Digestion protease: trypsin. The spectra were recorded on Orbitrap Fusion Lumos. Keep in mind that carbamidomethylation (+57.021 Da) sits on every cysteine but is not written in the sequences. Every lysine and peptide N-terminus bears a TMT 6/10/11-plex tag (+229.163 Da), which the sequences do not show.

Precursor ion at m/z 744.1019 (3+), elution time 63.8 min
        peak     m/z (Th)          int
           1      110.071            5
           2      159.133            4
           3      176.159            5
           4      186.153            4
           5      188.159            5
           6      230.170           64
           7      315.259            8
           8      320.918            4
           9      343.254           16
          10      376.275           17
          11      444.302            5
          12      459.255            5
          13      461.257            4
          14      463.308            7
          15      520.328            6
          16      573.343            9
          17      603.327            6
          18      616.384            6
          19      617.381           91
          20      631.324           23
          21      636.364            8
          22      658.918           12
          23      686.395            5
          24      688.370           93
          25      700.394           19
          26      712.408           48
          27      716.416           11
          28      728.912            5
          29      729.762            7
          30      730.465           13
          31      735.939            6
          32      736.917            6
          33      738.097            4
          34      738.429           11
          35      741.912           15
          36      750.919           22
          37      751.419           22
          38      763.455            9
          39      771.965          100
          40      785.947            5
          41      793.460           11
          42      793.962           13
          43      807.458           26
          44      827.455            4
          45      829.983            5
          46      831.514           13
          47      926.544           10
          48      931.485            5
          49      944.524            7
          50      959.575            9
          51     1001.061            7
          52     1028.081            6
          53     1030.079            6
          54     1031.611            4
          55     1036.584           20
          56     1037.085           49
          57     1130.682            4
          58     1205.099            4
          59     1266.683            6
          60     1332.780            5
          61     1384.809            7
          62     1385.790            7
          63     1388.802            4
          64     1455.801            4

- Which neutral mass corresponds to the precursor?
  Neutral mass = 3 × (m/z − 1.00728) = 2229.284 Da.

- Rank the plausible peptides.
  LTEDPEKQTLPGSK
Match confidence: 99%

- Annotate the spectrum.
  376.275 -> y1+ +K, 463.308 -> y2+ +S, 520.328 -> y3+ +G, 617.381 -> y4+ +P, 730.465 -> y5+ +L, 831.514 -> y6+ +T, 959.575 -> y7+ +Q, 658.918 -> y8++ +K, 771.965 -> y10++ +PE, 944.524 -> y13++ +TED, 343.254 -> b1+ +L, 444.302 -> b2+ +T, 573.343 -> b3+ +E, 688.370 -> b4+ +D, 636.364 -> b7++ +PEK, 700.394 -> b8++ +Q, 750.919 -> b9++ +T, 807.458 -> b10++ +L, 763.455 -> y10-NH3++, 741.912 -> b9-H2O++, 315.259 -> a1+, 738.097 -> parent-H2O+++, 738.429 -> parent-NH3+++, 716.416 -> int. EKQT, 926.544 -> int. PEKQTL, 230.170 -> intact tag, 751.419 -> b9++ iso1

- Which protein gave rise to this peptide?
  Nicotinate phosphoribosyltransferase (NAPRT, A0ABI7VUL0), residues 408 to 421.

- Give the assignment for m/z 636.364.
  m/z: 636.364 | Ion: b7++ | Description: the first 7 residues (LTEDPEK), charge 2+